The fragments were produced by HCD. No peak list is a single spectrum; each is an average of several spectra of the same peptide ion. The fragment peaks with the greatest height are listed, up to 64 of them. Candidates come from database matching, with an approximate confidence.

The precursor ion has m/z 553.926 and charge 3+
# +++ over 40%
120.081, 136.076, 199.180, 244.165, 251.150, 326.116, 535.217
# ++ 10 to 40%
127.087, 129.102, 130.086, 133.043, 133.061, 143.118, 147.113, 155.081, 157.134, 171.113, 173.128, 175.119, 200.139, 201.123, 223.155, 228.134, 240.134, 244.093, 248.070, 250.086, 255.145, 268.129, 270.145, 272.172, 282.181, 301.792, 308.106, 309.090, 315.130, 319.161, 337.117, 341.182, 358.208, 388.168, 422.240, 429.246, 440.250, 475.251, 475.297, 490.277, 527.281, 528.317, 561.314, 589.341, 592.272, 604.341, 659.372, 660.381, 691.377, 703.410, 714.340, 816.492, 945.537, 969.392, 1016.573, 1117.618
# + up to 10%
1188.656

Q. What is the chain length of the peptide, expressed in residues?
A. A total of 14 residues.

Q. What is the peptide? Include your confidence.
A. HLPDEFDDYVANPK
Conf.: high, 99%

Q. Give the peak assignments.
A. F immonium 120.081 | Y immonium 136.076 | b2 251.150 | y2 244.165 | y4 429.246 | b5 592.272 | y5 528.317 | a2 223.155 | y1-H2O 129.102 | y1 147.113 | y3-NH3 341.182 | b8 969.392 | y1-NH3 130.086 | y6 691.377 | y3 358.208